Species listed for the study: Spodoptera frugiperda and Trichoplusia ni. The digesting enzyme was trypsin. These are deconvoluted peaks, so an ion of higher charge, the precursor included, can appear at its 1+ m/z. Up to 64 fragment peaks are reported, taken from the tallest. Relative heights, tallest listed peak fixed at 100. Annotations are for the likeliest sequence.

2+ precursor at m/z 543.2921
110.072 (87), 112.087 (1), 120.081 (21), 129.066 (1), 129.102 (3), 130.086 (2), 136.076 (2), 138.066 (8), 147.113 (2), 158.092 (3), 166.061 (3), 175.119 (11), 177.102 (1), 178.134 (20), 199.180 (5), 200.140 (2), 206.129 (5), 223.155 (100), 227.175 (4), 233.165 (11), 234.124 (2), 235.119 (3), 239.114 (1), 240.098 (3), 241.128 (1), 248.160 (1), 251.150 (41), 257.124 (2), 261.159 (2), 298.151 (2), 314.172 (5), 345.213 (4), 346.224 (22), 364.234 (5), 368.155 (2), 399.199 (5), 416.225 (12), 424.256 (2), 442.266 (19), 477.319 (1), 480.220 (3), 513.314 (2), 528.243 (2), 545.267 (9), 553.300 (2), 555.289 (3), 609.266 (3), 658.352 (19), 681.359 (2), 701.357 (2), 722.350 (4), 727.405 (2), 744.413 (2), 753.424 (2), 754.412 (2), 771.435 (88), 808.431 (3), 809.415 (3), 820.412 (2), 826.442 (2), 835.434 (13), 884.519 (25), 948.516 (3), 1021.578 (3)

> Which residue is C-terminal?
Residue: arginine (R).

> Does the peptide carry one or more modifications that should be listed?
Yes, oxidation on M8.

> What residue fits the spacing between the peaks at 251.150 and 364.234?
Between the peaks lies a gap of 113.084, matching leucine or isoleucine (L/I), for which the residue mass is 113.084.

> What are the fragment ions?
175.119 y1, 480.220 y4, 609.266 y5, 722.350 y6, 835.434 y7, 948.516 y8, 251.150 b2, 364.234 b3, 477.319 b4, 158.092 y1-NH3, 416.225 y4-CH4SO, 545.267 y5-CH4SO, 658.352 y6-CH4SO, 771.435 y7-CH4SO, 884.519 y8-CH4SO, 346.224 b3-H2O, 223.155 a2, 199.180 int. IL-CO, 227.175 int. IL, 110.072 imm(H), 112.087 imm(R-NH3)

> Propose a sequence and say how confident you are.
HILIETGM(+15.99)R
Reliability: very strong

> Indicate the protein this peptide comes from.
SFRICE_021592 (SFRICE_021592, A0A2H1VEV3, Spodoptera frugiperda), residues 1070 to 1078 (other genes whose proteins hold it: 1).

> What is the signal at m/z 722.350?
m/z 722.350 is y6: the last 6 residues (IETGMR), charge 1+.

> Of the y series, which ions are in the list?
y1, y4, y5, y6, y7 and y8.

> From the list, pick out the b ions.
b2, b3 and b4.